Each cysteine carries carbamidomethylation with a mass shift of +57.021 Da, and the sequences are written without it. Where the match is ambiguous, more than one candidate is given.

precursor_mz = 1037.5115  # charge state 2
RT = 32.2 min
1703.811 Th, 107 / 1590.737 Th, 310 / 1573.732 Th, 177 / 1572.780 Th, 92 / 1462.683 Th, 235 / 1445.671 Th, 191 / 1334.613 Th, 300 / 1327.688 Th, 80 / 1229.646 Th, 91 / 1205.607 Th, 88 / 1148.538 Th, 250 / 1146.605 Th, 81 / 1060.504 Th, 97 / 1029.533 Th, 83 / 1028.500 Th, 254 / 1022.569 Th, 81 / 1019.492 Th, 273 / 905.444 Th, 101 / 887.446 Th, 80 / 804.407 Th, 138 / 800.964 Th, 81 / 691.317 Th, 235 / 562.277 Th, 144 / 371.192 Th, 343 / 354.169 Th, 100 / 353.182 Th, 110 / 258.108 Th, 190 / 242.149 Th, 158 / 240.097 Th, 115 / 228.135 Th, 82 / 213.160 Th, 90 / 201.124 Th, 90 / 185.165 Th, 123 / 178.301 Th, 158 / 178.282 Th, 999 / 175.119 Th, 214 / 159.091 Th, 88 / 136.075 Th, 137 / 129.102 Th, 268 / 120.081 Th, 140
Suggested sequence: QELIQQWENTIEQMQR 90%
Theoretical neutral mass: 2072.9949 Da | Share of listed intensity explained: 54% | Bond coverage: 12 of 15 | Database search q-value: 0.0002 | Order not shown by the fragments: Q1-E2, Q13-Q15
Identified fragments: [(371.192, "b3"), (1590.737, "y12"), (1334.613, "y10"), (1019.492, "y8"), (1028.500, "p-H2O++"), (1148.538, "y9"), (1462.683, "y11"), (691.317, "y5"), (175.119, "y1"), (258.108, "b2"), (242.149, "int. IQ"), (562.277, "y4"), (804.407, "y6"), (240.097, "b2-H2O"), (353.182, "b3-H2O"), (1703.811, "y13"), (905.444, "y7"), (354.169, "b3-NH3"), (159.091, "imm(W)"), (887.446, "y7-H2O")]

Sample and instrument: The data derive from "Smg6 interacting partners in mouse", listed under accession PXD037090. The sample analysed here came from Mus musculus. Conditions of this sample: material: chromatoid body from testis; genotype: Smg6 germ-cell conditional knockout (Ngn3-Cre); extract: DDX4 immunoprecipitation (chromatoid body isolation). Peptides were produced with trypsin as the protease. Fragmentation by HCD; spectra measured on LTQ Orbitrap Elite.